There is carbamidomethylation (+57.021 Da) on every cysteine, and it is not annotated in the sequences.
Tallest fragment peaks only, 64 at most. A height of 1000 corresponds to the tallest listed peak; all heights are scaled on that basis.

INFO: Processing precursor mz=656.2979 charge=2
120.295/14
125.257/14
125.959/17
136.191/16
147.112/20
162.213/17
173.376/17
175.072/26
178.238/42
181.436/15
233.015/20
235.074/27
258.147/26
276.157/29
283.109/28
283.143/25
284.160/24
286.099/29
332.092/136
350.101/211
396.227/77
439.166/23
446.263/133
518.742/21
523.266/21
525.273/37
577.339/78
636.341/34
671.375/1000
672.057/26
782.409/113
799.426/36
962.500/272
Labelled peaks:
y1: 147.112
a2: 175.072
int(SM[+15.9949]): 235.074
y2-H2O: 258.147
y2: 276.157
int(PQG): 283.143
b3-H2O: 332.092
b3: 350.101
int(PQGL): 396.227
int(M[+15.9949]YQ): 439.166
y4: 446.263
y6: 671.375
y7-NH3: 782.409
y7: 799.426
y8: 962.500
Top hit: DSM[+15.9949]YQPQGLEK
Chance of being right: 99%
Mods: oxidation on M3
Calculated mass: 1310.5813 Da
Precursor error: -0.0 ppm
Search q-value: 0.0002
Organism: Trichoplusia ni
Neutral mass: 1310.581 Da

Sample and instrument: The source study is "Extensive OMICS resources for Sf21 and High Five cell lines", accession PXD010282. Organisms in this study: Spodoptera frugiperda and Trichoplusia ni. Experimental condition: strain: High Five; material: cells; extract: tryptic peptides, high pH reversed-phase prefractionated; method: MaxQuant Andromeda peak list, HCD FTMS. Enzyme used for proteolysis: trypsin. The peak lists were processed by MaxQuant, which moves fragments of known charge to their 1+ m/z.